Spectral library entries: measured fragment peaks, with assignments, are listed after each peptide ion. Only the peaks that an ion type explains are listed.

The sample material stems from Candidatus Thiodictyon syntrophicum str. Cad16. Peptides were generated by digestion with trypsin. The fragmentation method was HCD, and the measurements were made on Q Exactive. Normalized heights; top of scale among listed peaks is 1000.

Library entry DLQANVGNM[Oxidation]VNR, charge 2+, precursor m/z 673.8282
175.119=79 <y1>
201.123=1000 <a2>
229.118=455 <b2>
242.150=423 <internal LQ>
314.147=121 <internal QAN>
357.177=778 <b3>
418.178=102 <internal VGNM[Oxidation]>
428.212=134 <b4>
642.332=975 <y6-64>
706.334=895 <y6>
741.398=202 <y7-64>
805.398=445 <y7>
855.445=490 <y8-64>
919.443=400 <y8>
926.479=663 <y9-64>
990.481=626 <y9>
Reliability: confident, 99%

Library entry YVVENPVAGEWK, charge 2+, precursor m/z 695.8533
130.086=21 <y1-17>
136.076=588 <immonium Y>
147.112=24 <y1>
159.092=43 <immonium W>
169.134=41 <internal PV-28>
187.070=22 <internal GE>
197.128=23 <internal PV>
201.123=34 <internal VE-28>
228.135=29 <internal VAG>
229.119=127 <internal VE>
235.144=1000 <a2>
263.139=602 <b2>
268.166=29 <internal PVA>
311.172=45 <internal NPV>
333.192=127 <y2>
343.162=100 <internal VEN>
362.207=42 <b3>
382.212=29 <internal NPVA>
454.231=122 <internal PVAGE>
519.258=155 <y4>
590.295=235 <y5>
786.417=420 <y7>
900.462=243 <y8>
1029.503=237 <y9>
1128.573=283 <y10>
Reliability: confident, 99%

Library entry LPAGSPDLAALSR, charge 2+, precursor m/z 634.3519
141.102=164 <internal PA-28>
169.097=226 <internal PA>
175.119=55 <y1>
183.149=182 <a2>
185.129=16 <internal LA>
201.124=20 <internal LS>
211.144=228 <b2>
213.087=32 <internal PD>
216.098=28 <internal AGS>
226.119=136 <internal PAG>
262.151=24 <y2>
264.171=22 <b3-18>
282.181=56 <b3>
313.151=267 <internal PAGS>
339.203=38 <b4>
375.236=32 <y3>
398.238=41 <a5>
408.224=33 <b5-18>
421.741=44 <y8^2>
426.236=51 <b5>
446.273=92 <y4>
517.311=149 <y5>
568.808=112 <y12-18^2>
577.813=630 <y12^2>
630.395=274 <y6>
745.421=91 <y7>
842.474=1000 <y8>
929.506=213 <y9>
986.527=676 <y10>
1057.567=665 <y11>
1154.620=101 <y12>
Reliability: confident, 99%

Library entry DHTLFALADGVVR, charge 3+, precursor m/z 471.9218
120.081=344 <immonium F>
175.119=189 <y1>
215.137=74 <internal TL>
253.092=453 <b2>
257.161=156 <y2-17>
274.187=161 <y2>
336.130=102 <b3-18>
354.140=155 <b3>
430.276=1000 <y4>
449.214=222 <b4-18>
467.224=103 <b4>
545.303=883 <y5>
614.292=168 <b5>
616.341=874 <y6>
667.314=208 <b6-18>
685.331=738 <b6>
798.415=130 <b7>
Reliability: confident, 99%